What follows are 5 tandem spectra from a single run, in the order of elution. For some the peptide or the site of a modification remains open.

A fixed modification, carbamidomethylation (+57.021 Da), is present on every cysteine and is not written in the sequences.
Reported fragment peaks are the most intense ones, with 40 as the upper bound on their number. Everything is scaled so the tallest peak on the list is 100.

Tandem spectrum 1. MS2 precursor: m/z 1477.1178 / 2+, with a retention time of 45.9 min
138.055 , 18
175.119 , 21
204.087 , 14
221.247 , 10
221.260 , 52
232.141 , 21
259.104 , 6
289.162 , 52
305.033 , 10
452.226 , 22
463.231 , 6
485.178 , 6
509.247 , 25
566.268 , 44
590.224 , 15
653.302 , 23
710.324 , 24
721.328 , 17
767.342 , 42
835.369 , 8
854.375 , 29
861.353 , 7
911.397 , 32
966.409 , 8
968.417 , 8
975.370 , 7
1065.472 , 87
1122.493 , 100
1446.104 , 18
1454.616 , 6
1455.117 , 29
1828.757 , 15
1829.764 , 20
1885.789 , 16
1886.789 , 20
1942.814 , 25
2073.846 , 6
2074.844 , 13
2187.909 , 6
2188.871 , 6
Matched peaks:
* 175.119 = y1
* 232.141 = y2
* 259.104 = b3
* 289.162 = y3
* 452.226 = y4
* 509.247 = y5
* 566.268 = y6
* 590.224 = b7-NH3
* 653.302 = y7
* 710.324 = y8
* 767.342 = y9
* 854.375 = y10
* 861.353 = b9-NH3
* 911.397 = y11
* 968.417 = y12
* 1065.472 = y13
* 1122.493 = y14
Interpretation: SGNFGGSR[+0.9840]NMGGPYGGGNYGPGGSGGSGGYGGR
Estimated confidence: likely, 80%
Could also be: SGNFGGSRN[+0.9840]MGGPYGGGNYGPGGSGGSGGYGGR [unlikely, 10%]

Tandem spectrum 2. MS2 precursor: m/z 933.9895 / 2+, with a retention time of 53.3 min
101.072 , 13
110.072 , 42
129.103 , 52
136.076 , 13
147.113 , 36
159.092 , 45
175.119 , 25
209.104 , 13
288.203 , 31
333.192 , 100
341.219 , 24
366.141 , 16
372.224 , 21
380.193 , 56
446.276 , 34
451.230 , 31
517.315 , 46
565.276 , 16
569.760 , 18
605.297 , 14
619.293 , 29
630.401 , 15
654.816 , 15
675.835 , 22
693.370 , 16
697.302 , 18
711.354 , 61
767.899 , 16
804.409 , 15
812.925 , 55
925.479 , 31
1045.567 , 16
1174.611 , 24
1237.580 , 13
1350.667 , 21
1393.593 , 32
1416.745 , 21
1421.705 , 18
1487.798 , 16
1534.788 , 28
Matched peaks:
* 110.072 = imm(H)
* 129.103 = y1-H2O
* 147.113 = y1
* 159.092 = imm(W)
* 209.104 = int(HA)
* 333.192 = y2
* 380.193 = b3
* 446.276 = y3
* 451.230 = b4
* 517.315 = y4
* 565.276 = b5
* 569.760 = b10++
* 619.293 = b11++
* 630.401 = y5
* 675.835 = b12++
* 693.370 = b6
* 711.354 = b13++
* 767.899 = b14++
* 804.409 = b7-H2O
* 812.925 = y14++
* 925.479 = precursor-NH3++
* 1045.567 = y9
* 1174.611 = y10
* 1237.580 = b11
* 1350.667 = b12
* 1416.745 = y12
* 1421.705 = b13
* 1487.798 = y13
* 1534.788 = b14
Interpretation: LEHANKENSDVIALWK
Estimated confidence: confident, 99%

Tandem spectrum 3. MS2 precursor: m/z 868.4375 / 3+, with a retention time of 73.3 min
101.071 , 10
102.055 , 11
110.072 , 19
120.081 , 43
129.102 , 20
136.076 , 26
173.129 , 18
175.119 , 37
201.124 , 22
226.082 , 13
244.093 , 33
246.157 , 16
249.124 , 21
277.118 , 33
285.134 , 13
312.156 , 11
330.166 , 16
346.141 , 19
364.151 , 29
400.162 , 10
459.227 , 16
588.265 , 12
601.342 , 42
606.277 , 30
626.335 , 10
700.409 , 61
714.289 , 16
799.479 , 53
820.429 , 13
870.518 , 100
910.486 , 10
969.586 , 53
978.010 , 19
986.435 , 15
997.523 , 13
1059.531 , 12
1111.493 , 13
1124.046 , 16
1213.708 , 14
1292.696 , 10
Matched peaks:
* 101.071 = imm(Q)
* 102.055 = imm(E)
* 120.081 = imm(F)
* 173.129 = int(SL-CO)
* 175.119 = y1
* 201.124 = int(SL)
* 246.157 = y2
* 249.124 = a2
* 277.118 = b2
* 312.156 = int(ESL-H2O)
* 330.166 = int(ESL)
* 346.141 = b3-H2O
* 364.151 = b3
* 459.227 = b4-H2O
* 588.265 = b5-H2O
* 601.342 = y5
* 606.277 = b5
* 700.409 = y6
* 714.289 = int(PEMNNQ)
* 799.479 = y7
* 870.518 = y8
* 969.586 = y9
* 1213.708 = y11
Interpretation: FESLEPEMNNQASR[+0.9840]VAVVNQIAR
Estimated confidence: likely, 75%
Could also be: FESLEPEMNNQASRVAVVNQIAR isolated at M+1 [unlikely, 10%]; FESLEPEMNN[+0.9840]QASRVAVVNQIAR [unlikely, 5%]; FESLEPEMN[+0.9840]NQASRVAVVNQIAR [unlikely, 5%]

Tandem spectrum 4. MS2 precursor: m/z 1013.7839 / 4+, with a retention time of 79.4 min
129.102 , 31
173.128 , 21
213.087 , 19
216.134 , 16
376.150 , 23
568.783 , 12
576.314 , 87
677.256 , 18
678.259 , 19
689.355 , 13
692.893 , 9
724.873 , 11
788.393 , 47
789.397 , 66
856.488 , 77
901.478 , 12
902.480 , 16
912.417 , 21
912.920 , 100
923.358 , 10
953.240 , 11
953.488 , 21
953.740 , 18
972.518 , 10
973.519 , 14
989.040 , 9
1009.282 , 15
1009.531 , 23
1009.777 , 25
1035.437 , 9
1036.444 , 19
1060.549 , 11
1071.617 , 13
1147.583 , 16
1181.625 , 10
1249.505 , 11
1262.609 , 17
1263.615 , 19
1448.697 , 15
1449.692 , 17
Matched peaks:
* 568.783 = b9++
* 689.355 = b11++
* 692.893 = y13++
* 724.873 = b12++
* 856.488 = y8
* 953.240 = y33++++
* 953.488 = y33++++ iso1
* 953.740 = y33++++ iso2
* 972.518 = y26+++
* 989.040 = y18++
* 1009.282 = precursor-NH3++++
* 1009.531 = precursor-NH3++++ iso1
* 1009.777 = precursor-NH3++++ iso2
* 1071.617 = y10
* 1147.583 = b19-NH3++
* 1181.625 = y21++
Interpretation: KLHEEEIQELQAQIQEQHVQIDVDVSKPDLTAALR isolated at M+1
Estimated confidence: possible, 60%

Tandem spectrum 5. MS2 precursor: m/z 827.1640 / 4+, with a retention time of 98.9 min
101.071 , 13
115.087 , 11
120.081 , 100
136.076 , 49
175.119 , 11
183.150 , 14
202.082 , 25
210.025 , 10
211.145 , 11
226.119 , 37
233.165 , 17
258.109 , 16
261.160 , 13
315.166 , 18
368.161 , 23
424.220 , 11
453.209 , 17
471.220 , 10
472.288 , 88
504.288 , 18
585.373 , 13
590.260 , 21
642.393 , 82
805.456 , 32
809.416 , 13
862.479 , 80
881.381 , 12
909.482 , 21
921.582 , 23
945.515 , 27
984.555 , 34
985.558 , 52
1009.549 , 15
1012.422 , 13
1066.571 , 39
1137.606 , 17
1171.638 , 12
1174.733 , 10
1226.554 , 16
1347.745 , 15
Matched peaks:
* 101.071 = imm(Q)
* 120.081 = imm(F)
* 136.076 = imm(Y)
* 175.119 = y1
* 183.150 = int(PL-CO)
* 211.145 = int(PL)
* 226.119 = int(PQ)
* 233.165 = a2
* 261.160 = b2
* 368.161 = int(FGY)
* 424.220 = int(PTPQ)
* 471.220 = int(PGTGGT)
* 472.288 = y4
* 585.373 = y5
* 642.393 = y6
* 805.456 = y7
* 862.479 = y8
* 909.482 = y19++
* 1009.549 = y9
* 1066.571 = y10
* 1137.606 = y11
* 1347.745 = y13
Interpretation: LFSYMYSTAPTPQPGTGGTPLAGFGYGLPISR isolated at M+1
Estimated confidence: probable, 90%

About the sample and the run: In terms of species, the sample is from Homo sapiens. Sample details: material: kidney tissue; method: LC-MS/MS, Q Exactive HF. The peptides result from digestion with trypsin. The fragments were produced by HCD.